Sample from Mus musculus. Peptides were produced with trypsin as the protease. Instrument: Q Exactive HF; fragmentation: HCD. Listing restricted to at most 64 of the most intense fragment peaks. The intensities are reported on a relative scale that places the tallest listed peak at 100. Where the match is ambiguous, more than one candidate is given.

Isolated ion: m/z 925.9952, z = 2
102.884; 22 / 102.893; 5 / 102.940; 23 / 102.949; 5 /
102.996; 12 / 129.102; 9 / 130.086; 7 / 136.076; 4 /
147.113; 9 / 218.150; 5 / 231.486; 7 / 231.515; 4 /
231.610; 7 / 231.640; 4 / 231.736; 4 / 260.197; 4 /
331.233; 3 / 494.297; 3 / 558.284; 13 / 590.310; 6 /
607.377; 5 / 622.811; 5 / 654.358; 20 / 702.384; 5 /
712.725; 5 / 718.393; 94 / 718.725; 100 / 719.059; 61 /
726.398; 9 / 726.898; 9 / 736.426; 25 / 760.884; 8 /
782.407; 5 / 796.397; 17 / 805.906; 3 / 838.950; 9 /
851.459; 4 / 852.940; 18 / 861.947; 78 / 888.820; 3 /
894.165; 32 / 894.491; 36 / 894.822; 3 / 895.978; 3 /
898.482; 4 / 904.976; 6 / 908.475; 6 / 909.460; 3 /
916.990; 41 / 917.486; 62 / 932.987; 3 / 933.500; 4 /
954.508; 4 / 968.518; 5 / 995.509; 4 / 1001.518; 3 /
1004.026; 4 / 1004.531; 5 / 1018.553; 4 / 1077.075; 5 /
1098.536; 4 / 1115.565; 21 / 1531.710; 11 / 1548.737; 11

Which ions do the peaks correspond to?
* 917.486 = parent-NH3^2
* 916.990 = parent-H2O^2
* 736.426 = y6
* 1115.565 = b10
* 654.358 = y11^2
* 852.940 = b15^2
* 796.397 = b14^2
* 558.284 = b10^2
* 129.102 = y1-H2O
* 147.113 = y1
* 760.884 = b13^2
* 130.086 = y1-NH3
* 607.377 = y5
* 622.811 = b11^2
* 851.459 = y7
* 136.076 = imm(Y)
* 260.197 = y2
* 1098.536 = b10-NH3
* 995.509 = y9
* 494.297 = y4
* 331.233 = y3

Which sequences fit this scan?
1. VMLAERRGSDELYAIK (0.99)

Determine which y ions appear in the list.
y1, y2, y3, y4, y5, y6, y7, y9 and y11.

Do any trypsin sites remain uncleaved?
missed=2; after R6 and R7.

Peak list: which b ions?
b10, b11, b13, b14 and b15.

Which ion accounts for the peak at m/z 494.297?
m/z 494.297 is y4: the last 4 residues (YAIK), charge 1+.